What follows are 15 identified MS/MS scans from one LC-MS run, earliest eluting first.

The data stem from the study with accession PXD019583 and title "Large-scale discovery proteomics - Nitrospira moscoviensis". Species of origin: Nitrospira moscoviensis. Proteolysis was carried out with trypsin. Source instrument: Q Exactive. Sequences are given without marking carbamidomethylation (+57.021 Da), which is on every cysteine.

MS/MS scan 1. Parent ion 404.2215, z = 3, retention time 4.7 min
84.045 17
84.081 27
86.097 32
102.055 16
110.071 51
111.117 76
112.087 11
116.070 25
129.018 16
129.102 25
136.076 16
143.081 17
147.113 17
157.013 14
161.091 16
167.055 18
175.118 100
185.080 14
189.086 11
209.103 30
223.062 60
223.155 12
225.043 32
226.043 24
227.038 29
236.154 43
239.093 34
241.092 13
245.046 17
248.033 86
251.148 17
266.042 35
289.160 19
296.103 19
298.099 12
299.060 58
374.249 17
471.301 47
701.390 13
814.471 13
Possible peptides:
* STAHLTEPAKR - 99%
Calculated mass: 1209.6466 Da | Precursor error: -3.2 ppm | Bonds covered: 6 of 10 | Species: Nitrospira moscoviensis
Ions assigned: 84.045 E-H2O immonium, 84.081 K-NH3 immonium, 86.097 L/I immonium, 102.055 E immonium, 110.071 H immonium, 112.087 R-NH3 immonium, 161.091 a2, 175.118 y1, 189.086 b2, 236.154 y4(2+), 374.249 y3, 471.301 y4, 701.390 y6, 814.471 y7

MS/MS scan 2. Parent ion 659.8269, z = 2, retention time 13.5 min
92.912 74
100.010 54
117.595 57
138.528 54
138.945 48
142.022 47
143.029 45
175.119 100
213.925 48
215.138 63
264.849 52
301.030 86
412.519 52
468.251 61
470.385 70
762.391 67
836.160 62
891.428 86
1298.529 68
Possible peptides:
* AAEREVISCQR - 90%
Calculated mass: 1317.6459 Da | Precursor error: -5.1 ppm | Bonds covered: 3 of 10 | Species: Nitrospira moscoviensis
Ions assigned: 175.119 y1, 762.391 y6, 891.428 y7

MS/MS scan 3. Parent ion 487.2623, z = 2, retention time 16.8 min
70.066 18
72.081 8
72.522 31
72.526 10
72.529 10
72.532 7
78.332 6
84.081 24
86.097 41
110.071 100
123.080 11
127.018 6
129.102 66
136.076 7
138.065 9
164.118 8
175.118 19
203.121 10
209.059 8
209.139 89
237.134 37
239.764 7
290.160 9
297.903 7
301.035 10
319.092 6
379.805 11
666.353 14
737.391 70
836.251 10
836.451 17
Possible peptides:
* HVALTGGYR - 99%
Calculated mass: 972.5141 Da | Precursor error: -4.2 ppm | Bonds covered: 4 of 8 | Species: Nitrospira moscoviensis
Ions assigned: 72.081 V immonium, 86.097 L/I immonium, 110.071 H immonium, 136.076 Y immonium, 175.118 y1, 209.139 a2, 237.134 b2, 290.160 b3-H2O, 666.353 y6, 737.391 y7, 836.451 y8

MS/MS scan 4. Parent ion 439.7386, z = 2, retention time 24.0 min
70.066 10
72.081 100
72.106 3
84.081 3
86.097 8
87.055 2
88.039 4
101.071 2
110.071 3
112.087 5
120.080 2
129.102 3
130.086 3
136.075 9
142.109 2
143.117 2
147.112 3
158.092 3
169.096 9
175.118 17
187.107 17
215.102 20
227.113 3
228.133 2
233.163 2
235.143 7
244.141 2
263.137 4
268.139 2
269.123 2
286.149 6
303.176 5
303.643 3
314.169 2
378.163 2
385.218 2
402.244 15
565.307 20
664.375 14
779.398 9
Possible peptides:
* VDVYVQR - 99%
Calculated mass: 877.4658 Da | Precursor error: -3.5 ppm | Bonds covered: 6 of 6
Ions assigned: 72.081 V immonium, 88.039 D immonium, 101.071 Q immonium, 112.087 R-NH3 immonium, 136.075 Y immonium, 158.092 y1-NH3, 175.118 y1, 187.107 a2, 215.102 b2, 228.133 int. VQ, 235.143 int. VY-CO, 263.137 int. VY, 286.149 y2-NH3, 303.176 y2, 314.169 b3, 378.163 int. DVY, 385.218 y3-NH3, 402.244 y3, 565.307 y4, 664.375 y5, 779.398 y6

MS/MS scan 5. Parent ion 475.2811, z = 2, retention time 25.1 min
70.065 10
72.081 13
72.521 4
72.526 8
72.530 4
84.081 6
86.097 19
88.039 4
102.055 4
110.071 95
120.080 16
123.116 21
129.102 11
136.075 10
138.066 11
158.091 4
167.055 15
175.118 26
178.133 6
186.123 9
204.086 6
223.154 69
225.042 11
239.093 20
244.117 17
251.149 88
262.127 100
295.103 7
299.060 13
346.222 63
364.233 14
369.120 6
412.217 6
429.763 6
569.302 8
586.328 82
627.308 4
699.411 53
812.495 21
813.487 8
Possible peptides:
* HLIPSGGIR - 99%
Calculated mass: 948.5505 Da | Precursor error: -3.0 ppm | Bonds covered: 4 of 8 | Species: Nitrospira moscoviensis
Ions assigned: 70.065 P immonium, 86.097 L/I immonium, 110.071 H immonium, 158.091 y1-NH3, 175.118 y1, 223.154 a2, 251.149 b2, 346.222 b3-H2O, 364.233 b3, 412.217 int. PSGGI, 569.302 y6-NH3, 586.328 y6, 699.411 y7, 812.495 y8

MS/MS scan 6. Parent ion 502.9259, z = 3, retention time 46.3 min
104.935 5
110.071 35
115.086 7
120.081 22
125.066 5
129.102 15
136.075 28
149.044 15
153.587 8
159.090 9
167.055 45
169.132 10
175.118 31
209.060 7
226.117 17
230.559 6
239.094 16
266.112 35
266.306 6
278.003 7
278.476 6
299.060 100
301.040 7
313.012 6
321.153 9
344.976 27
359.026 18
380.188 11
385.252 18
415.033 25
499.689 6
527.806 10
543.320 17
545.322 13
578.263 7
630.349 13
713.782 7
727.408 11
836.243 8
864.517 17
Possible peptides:
* LEHWVDPSGTPIR - 99%
Calculated mass: 1505.7627 Da | Precursor error: -4.5 ppm | Bonds covered: 6 of 12 | Species: Nitrospira moscoviensis
Ions assigned: 110.071 H immonium, 159.090 W immonium, 175.118 y1, 380.188 b3, 385.252 y3, 543.320 y5, 630.349 y6, 727.408 y7

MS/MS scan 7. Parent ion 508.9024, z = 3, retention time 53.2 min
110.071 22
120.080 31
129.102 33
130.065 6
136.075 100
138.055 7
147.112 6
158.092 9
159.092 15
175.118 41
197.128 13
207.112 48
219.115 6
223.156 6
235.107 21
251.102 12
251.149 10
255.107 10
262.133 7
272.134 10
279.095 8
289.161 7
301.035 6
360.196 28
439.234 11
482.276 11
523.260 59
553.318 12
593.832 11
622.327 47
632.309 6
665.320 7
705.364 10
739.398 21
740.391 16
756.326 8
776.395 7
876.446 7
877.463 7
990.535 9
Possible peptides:
* MKDYFAM(ox)VYANR - 95%
Calculated mass: 1523.6901 Da | Precursor error: -3.1 ppm | Bonds covered: 5 of 11
Ions assigned: 120.080 F immonium, 136.075 Y immonium, 158.092 y1-NH3, 175.118 y1, 207.112 int. YA-CO, 235.107 int. YA, 251.102 int. DY-CO, 262.133 y4(2+), 272.134 y2-NH3, 279.095 int. DY, 289.161 y2, 360.196 y3, 523.260 y4, 622.327 y5, 705.364 y6-CH4SO

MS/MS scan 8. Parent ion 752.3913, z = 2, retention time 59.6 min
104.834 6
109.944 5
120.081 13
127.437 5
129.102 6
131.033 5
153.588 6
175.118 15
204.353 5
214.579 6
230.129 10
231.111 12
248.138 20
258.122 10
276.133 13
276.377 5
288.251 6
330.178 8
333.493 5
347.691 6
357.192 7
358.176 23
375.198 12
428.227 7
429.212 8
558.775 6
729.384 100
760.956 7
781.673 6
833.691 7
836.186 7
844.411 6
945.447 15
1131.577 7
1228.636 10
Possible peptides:
* QFVAITDPGTGLER - 90%
Calculated mass: 1502.7729 Da | Precursor error: -3.2 ppm | Bonds covered: 6 of 13 | Species: Nitrospira moscoviensis
Ions assigned: 120.081 F immonium, 175.118 y1, 248.138 a2, 258.122 b2-H2O, 276.133 b2, 357.192 b3-H2O, 358.176 b3-NH3, 375.198 b3, 428.227 b4-H2O, 429.212 b4-NH3, 729.384 y7, 844.411 y8, 945.447 y9, 1228.636 y12

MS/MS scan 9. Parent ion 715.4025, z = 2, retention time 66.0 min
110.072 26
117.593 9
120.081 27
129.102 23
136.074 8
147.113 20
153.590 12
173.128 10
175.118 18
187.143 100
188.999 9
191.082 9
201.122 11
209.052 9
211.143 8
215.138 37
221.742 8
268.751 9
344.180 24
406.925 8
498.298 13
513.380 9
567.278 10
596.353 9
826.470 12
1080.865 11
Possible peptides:
* TLEFLSQIHTLK - 90%
Calculated mass: 1428.7977 Da | Precursor error: -5.0 ppm | Bonds covered: 5 of 11 | Species: Nitrospira moscoviensis
Ions assigned: 110.072 H immonium, 120.081 F immonium, 129.102 y1-H2O, 147.113 y1, 173.128 int. LS-CO, 187.143 a2, 201.122 int. LS, 215.138 b2, 344.180 b3, 498.298 y4, 826.470 y7

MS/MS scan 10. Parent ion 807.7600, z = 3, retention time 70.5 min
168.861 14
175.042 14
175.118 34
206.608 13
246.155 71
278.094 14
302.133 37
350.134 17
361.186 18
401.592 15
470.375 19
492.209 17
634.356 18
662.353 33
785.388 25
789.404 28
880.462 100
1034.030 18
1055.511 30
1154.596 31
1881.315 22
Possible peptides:
* KAYDALPPGGALIVHESLIDDAR - 90%
Calculated mass: 2420.2700 Da | Precursor error: -4.9 ppm | Bonds covered: 7 of 22 | Species: Nitrospira moscoviensis
Ions assigned: 175.118 y1, 246.155 y2, 350.134 int. AYD, 361.186 y3, 634.356 b13(2+), 662.353 b6, 789.404 y7, 880.462 y17(2+), 1055.511 y9, 1154.596 y10

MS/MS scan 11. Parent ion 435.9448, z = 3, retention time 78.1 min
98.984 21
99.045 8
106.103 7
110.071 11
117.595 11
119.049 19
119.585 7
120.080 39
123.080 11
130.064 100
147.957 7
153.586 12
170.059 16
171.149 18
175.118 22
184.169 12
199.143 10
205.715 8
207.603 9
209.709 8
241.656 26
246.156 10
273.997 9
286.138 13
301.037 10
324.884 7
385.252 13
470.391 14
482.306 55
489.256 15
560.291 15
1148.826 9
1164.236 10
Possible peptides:
* LNTVALLVPPLR - 90%
Calculated mass: 1304.8180 Da | Precursor error: -4.2 ppm | Bonds covered: 3 of 11 | Species: Nitrospira moscoviensis
Ions assigned: 175.118 y1, 241.656 y4(2+), 385.252 y3, 482.306 y4

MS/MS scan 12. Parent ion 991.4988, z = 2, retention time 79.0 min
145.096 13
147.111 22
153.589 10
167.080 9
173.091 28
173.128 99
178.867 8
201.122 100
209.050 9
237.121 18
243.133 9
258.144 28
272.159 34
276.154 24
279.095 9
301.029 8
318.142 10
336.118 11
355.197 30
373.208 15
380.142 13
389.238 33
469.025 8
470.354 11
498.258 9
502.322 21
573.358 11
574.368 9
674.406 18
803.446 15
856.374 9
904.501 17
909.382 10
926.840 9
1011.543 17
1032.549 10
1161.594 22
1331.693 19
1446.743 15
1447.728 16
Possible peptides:
* SIATYDGLEQTETALIEK - 99%
Calculated mass: 1980.9892 Da | Precursor error: -3.1 ppm | Bonds covered: 14 of 17 | Species: Nitrospira moscoviensis
Ions assigned: 145.096 int. AT-CO, 147.111 y1, 173.091 int. AT, 173.128 a2, 201.122 b2, 243.133 int. LE, 258.144 y2-H2O, 272.159 b3, 276.154 y2, 279.095 int. YD, 336.118 int. YDG, 355.197 b4-H2O, 373.208 b4, 380.142 int. TYD, 389.238 y3, 502.322 y4, 573.358 y5, 674.406 y6, 803.446 y7, 904.501 y8, 1032.549 y9, 1161.594 y10, 1331.693 y12

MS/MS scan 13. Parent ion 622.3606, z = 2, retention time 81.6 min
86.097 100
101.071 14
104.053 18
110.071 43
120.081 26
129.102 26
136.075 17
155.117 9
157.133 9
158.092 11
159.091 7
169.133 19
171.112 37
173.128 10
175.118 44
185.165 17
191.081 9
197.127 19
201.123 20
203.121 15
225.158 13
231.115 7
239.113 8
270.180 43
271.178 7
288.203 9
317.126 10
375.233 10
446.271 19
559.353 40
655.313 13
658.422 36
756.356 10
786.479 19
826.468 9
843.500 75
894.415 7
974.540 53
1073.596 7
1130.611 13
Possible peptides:
* IGVMGQVLASLR - 99%
Calculated mass: 1242.7118 Da | Precursor error: -4.2 ppm | Bonds covered: 10 of 11 | Species: Nitrospira moscoviensis
Ions assigned: 86.097 L/I immonium, 101.071 Q immonium, 104.053 M immonium, 158.092 y1-NH3, 171.112 b2, 173.128 int. SL-CO, 175.118 y1, 201.123 int. SL, 203.121 int. VM-CO, 231.115 int. VM, 270.180 b3, 271.178 y2-NH3, 288.203 y2, 317.126 int. MGQ, 375.233 y3, 446.271 y4, 559.353 y5, 658.422 y6, 786.479 y7, 826.468 y8-NH3, 843.500 y8, 974.540 y9

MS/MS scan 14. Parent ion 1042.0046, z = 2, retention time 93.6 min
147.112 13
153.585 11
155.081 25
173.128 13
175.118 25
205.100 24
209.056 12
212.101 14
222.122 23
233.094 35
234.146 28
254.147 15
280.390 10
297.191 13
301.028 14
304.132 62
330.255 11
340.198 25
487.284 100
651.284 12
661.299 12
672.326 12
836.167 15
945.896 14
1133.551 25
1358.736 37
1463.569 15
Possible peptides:
* TMAIADSLFGVTMEEPGVSK - 90%
Calculated mass: 2082.0013 Da | Precursor error: -3.2 ppm | Bonds covered: 6 of 19 | Species: Nitrospira moscoviensis
Ions assigned: 147.112 y1, 155.081 int. PG, 205.100 a2, 233.094 b2, 234.146 y2, 254.147 int. PGV, 304.132 b3, 487.284 y5, 1133.551 y11

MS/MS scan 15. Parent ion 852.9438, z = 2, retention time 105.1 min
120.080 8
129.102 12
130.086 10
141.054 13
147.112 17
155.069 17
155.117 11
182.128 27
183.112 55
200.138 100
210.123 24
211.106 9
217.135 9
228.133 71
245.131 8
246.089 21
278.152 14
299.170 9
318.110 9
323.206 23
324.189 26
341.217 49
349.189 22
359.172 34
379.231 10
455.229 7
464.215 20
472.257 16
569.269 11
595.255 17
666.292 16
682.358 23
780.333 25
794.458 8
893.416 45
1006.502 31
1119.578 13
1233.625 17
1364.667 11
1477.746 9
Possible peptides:
* QVLMNLILNAMDAMK - 99%
Calculated mass: 1703.8773 Da | Precursor error: -2.5 ppm | Bonds covered: 13 of 14 | Species: Nitrospira moscoviensis
Ions assigned: 129.102 y1-H2O, 130.086 y1-NH3, 147.112 y1, 200.138 a2, 210.123 b2-H2O, 211.106 b2-NH3, 217.135 int. LM-CO, 228.133 b2, 245.131 int. LM, 246.089 int. MN, 278.152 y2, 299.170 int. LNA, 318.110 int. AMD, 323.206 b3-H2O, 324.189 b3-NH3, 341.217 b3, 349.189 y3, 359.172 int. LMN, 455.229 b4-NH3, 464.215 y4, 472.257 b4, 569.269 b5-NH3, 595.255 y5, 666.292 y6, 682.358 b6-NH3, 780.333 y7, 794.458 b7-H2O, 893.416 y8, 1006.502 y9, 1119.578 y10, 1233.625 y11, 1364.667 y12, 1477.746 y13